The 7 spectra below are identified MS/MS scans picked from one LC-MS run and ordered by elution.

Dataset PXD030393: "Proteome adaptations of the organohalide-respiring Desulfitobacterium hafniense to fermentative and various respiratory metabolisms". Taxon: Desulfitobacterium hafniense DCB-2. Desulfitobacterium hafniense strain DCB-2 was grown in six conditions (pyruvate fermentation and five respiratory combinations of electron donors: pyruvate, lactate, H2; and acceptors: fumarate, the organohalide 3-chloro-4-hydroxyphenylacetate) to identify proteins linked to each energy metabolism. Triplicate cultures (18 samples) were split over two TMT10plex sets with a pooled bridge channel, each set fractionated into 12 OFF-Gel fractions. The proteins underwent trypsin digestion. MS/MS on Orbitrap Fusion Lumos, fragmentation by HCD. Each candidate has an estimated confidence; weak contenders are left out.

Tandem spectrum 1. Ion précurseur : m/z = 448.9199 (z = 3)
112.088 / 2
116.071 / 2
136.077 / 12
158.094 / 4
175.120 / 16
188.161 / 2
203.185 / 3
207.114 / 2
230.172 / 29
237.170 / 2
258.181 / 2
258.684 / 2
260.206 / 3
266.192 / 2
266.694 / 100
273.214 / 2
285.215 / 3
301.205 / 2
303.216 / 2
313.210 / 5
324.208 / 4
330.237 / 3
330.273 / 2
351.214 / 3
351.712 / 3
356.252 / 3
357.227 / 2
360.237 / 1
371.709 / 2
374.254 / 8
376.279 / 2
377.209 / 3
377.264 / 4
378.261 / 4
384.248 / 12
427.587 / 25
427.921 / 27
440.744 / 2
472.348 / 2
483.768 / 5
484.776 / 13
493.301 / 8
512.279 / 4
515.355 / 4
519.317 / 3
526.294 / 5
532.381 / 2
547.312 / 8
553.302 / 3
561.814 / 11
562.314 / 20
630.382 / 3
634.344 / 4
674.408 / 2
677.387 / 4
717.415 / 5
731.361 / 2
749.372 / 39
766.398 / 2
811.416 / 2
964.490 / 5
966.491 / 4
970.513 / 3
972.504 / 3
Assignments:
  175.120 y1 +R
  532.381 y2 +K(tmt)
  266.694 y2++
  324.208 y3++ +D
  484.776 y6++ +AYS
  377.209 b1 +(tmt)-M(ox)
  158.094 y1-NH3
  515.355 y2-NH3
  258.181 y2-NH3++
  630.382 y3-NH3
  717.415 y4-NH3
  440.744 y5-NH3++
  384.248 b2-CH4SO
  547.312 b3-CH4SO
  634.344 b4-CH4SO
  749.372 b5-CH4SO
  427.587 p-CH4SO+++
  112.088 imm R-NH3
  136.077 imm Y
  230.172 tag ion
  427.921 p-CH4SO+++ iso1
Best candidate: (tmt)-M(ox)AYSDK(tmt)R
Estimated confidence: probable, 95%
Close rivals: none
Chemical formula: C52[13C]8H99N13[15N]2O17S | Mass error: +7.8 ppm | Explained intensity: 67% | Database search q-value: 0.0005

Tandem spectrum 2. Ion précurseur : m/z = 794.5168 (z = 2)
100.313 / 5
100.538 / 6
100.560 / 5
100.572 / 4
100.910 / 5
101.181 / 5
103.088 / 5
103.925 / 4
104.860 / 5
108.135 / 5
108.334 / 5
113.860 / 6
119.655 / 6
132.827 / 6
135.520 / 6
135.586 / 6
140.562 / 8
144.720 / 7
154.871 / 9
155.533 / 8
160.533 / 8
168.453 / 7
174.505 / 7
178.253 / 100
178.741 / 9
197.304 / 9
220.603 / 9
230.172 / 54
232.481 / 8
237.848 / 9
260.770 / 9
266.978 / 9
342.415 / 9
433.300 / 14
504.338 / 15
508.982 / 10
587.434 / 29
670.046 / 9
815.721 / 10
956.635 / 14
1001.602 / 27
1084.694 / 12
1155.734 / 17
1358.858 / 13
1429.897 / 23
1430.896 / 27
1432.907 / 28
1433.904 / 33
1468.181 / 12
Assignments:
  433.300 y2 +GK(tmt)
  504.338 y3 +A
  1001.602 y7
  587.434 b1 +(tmt)-K(tmt)
  956.635 b4 +IQQ
  1084.694 b5 +Q
  1155.734 b6 +A
  230.172 tag ion
Best candidate: (tmt)-K(tmt)IQQQAGK(tmt)
Estimated confidence: probable, 90%
Close rivals: none
Chemical formula: C62[13C]12H129N16[15N]3O18 | Mass error: +7.2 ppm | Explained intensity: 28% | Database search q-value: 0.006

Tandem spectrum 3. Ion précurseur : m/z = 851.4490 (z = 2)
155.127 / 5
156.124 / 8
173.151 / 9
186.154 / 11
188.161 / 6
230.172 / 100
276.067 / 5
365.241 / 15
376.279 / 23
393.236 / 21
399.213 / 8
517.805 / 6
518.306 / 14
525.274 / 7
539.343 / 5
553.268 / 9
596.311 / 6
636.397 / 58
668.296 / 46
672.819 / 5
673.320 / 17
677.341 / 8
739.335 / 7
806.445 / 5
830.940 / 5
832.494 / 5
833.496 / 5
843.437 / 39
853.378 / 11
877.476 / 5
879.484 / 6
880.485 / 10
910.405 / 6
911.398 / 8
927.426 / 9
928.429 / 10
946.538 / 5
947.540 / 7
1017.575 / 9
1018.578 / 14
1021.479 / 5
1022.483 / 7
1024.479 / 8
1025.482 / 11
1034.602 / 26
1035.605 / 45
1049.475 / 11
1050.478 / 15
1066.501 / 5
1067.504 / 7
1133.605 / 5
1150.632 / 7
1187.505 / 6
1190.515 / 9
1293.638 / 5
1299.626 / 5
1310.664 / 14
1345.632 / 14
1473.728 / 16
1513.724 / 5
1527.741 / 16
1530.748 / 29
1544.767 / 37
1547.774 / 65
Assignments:
  376.279 y1 +K(tmt)
  539.343 y2 +Y
  636.397 y3 +P
  1034.602 y7
  517.805 y7++
  393.236 b1 +(tmt)-Y
  553.268 b2 +C(cam)
  668.296 b3 +D
  739.335 b4 +A
  853.378 b5 +N
  910.405 b6 +G
  1066.501 b7 +R
  832.494 y5-NH3
  946.538 y6-NH3
  1017.575 y7-NH3
  1049.475 b7-NH3
  365.241 a1
  525.274 a2
  399.213 int(ANGR)
  230.172 tag ion
  833.496 y5-NH3 iso1
Best candidate: (tmt)-YC(cam)DANGRPYK(tmt)
Estimated confidence: confident, 99%
Close rivals: none
Chemical formula: C69[13C]8H118N18[15N]2O21S | Mass error: +7.3 ppm | Explained intensity: 42% | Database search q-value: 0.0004

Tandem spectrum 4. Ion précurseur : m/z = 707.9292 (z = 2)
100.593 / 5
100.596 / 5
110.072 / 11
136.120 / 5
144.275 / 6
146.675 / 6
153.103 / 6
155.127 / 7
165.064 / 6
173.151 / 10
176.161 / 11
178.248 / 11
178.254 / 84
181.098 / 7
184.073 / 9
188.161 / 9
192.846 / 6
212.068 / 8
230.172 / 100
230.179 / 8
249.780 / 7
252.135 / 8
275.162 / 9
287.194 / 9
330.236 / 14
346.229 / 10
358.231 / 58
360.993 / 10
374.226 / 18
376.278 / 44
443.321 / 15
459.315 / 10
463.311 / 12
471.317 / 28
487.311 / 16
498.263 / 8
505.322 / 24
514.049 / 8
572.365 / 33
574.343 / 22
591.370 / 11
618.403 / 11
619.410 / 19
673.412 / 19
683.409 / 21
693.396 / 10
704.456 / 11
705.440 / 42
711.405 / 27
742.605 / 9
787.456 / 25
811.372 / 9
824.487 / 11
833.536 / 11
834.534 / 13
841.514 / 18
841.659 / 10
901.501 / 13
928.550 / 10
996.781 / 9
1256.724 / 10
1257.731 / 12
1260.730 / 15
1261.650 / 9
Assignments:
  376.278 y1 +K(tmt)
  463.311 y2 +S
  591.370 y3 +Q
  704.456 y4 +L
  841.514 y5 +H
  928.550 y6 +S
  287.194 b1 +(tmt)-G
  374.226 b2 +S
  487.311 b3 +L
  574.343 b4 +S
  711.405 b5 +H
  824.487 b6 +L
  693.396 b5-H2O
  346.229 a2
  459.315 a3
  683.409 a5
  110.072 imm H
  230.172 tag ion
Best candidate: (tmt)-GSLSHLQSK(tmt)
Estimated confidence: confident, 99%
Close rivals: none
Chemical formula: C56[13C]8H109N15[15N]2O18 | Mass error: +6.6 ppm | Explained intensity: 36% | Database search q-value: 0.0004

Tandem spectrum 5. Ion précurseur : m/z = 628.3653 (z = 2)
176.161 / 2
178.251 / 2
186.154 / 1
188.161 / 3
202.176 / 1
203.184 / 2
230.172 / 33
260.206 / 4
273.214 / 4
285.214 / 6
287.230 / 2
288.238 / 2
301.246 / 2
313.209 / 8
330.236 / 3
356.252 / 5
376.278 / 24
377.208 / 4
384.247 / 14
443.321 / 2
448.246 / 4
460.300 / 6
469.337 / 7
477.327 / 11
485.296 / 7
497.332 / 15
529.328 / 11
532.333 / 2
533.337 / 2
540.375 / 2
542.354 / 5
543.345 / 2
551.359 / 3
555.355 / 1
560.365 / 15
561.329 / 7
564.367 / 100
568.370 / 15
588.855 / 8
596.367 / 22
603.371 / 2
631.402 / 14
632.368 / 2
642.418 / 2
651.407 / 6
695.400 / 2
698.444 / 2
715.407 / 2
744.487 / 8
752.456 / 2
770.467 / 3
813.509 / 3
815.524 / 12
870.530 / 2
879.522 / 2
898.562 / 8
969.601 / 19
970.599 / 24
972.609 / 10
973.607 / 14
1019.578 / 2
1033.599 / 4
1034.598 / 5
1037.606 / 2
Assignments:
  376.278 y1 +K(tmt)
  477.327 y2 +T
  695.400 y4 +AM(ox)
  879.522 y6 +AL
  377.208 b1 +(tmt)-M(ox)
  448.246 b2 +A
  561.329 b3 +L
  632.368 b4 +A
  460.300 y2-NH3
  560.365 y3-CH4SO
  631.402 y4-CH4SO
  744.487 y5-CH4SO
  815.524 y6-CH4SO
  384.247 b2-CH4SO
  497.332 b3-CH4SO
  568.370 b4-CH4SO
  715.407 b5-CH4SO
  533.337 a3
  596.367 p-CH4SO++
  230.172 tag ion
Best candidate: (tmt)-M(ox)ALAM(ox)TK(tmt)
Estimated confidence: probable, 90%
Close rivals: none
Chemical formula: C48[13C]8H100N10[15N]2O15S2 | Mass error: +6.3 ppm | Explained intensity: 41% | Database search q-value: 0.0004

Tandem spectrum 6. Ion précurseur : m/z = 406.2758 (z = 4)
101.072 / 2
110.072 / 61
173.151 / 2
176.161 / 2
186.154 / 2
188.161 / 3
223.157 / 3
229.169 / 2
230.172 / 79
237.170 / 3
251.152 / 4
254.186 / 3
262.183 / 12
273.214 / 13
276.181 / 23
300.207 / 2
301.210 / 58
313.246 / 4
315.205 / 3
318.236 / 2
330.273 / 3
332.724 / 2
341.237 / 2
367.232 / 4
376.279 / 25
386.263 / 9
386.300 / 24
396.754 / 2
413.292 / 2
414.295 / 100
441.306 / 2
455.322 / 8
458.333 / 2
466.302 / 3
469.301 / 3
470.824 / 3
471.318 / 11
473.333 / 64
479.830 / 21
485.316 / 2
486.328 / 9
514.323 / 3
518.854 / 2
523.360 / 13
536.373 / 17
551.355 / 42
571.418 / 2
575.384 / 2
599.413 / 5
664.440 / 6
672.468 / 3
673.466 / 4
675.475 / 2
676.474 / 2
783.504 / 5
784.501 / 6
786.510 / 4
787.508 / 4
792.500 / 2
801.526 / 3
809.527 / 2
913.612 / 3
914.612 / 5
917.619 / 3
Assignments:
  376.279 y1 +K(tmt)
  473.333 y2 +P
  237.170 y2++
  479.830 y4++ +QK(tmt)
  536.373 y5++ +L
  301.210 b1 +(tmt)-A
  414.295 b2 +I
  551.355 b3 +H
  276.181 b3++
  664.440 b4 +L
  332.724 b4++
  792.500 b5 +Q
  396.754 b5++
  575.384 b6++ +K(tmt)
  455.322 y2-H2O
  471.318 y4-NH3++
  273.214 a1
  386.300 a2
  523.360 a3
  223.157 int(IH-CO)
  251.152 int(IH)
  458.333 int(QK(tmt)-CO)
  486.328 int(QK(tmt))
  599.413 int(LQK(tmt))
  101.072 imm Q
  110.072 imm H
  230.172 tag ion
Best candidate: (tmt)-AIHLQK(tmt)PK(tmt)
Estimated confidence: confident, 99%
Close rivals: none
Chemical formula: C67[13C]12H135N16[15N]3O16 | Mass error: +5.7 ppm | Explained intensity: 83% | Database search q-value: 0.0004

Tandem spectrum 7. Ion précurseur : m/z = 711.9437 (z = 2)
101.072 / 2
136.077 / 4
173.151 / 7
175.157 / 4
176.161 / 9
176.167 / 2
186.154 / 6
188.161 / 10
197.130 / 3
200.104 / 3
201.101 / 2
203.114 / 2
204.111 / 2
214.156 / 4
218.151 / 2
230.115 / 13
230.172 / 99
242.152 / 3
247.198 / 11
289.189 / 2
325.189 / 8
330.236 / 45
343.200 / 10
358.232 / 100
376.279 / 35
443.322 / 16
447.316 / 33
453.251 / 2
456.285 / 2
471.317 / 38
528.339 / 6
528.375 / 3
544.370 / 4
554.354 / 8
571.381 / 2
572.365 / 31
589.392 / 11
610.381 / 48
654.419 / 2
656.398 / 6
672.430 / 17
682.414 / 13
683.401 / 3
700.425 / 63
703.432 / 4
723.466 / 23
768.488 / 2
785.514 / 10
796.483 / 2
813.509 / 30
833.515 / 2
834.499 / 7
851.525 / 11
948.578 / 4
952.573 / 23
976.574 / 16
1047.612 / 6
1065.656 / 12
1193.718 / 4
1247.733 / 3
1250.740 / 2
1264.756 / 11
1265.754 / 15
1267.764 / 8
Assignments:
  376.279 y1 +K(tmt)
  447.316 y2 +A
  610.381 y3 +Y
  723.466 y4 +I
  851.525 y5 +Q
  952.573 y6 +T
  1065.656 y7 +I
  358.232 b1 +(tmt)-Q
  471.317 b2 +I
  572.365 b3 +T
  700.425 b4 +Q
  813.509 b5 +I
  976.574 b6 +Y
  1047.612 b7 +A
  834.499 y5-NH3
  554.354 b3-H2O
  682.414 b4-H2O
  683.401 b4-NH3
  796.483 b5-NH3
  330.236 a1
  443.322 a2
  544.370 a3
  672.430 a4
  785.514 a5
  948.578 a6
  703.432 p-NH3++
  214.156 int(QI-CO)
  230.115 int(TQ)
  242.152 int(QI)
  325.189 int(ITQ-H2O)
  343.200 int(ITQ)
  456.285 int(ITQI)
  101.072 imm Q
  136.077 imm Y
  230.172 tag ion
Best candidate: (tmt)-QITQIYAK(tmt)
Estimated confidence: confident, 99%
Close rivals: none
Chemical formula: C60[13C]8H113N13[15N]2O17 | Mass error: +5.7 ppm | Explained intensity: 84% | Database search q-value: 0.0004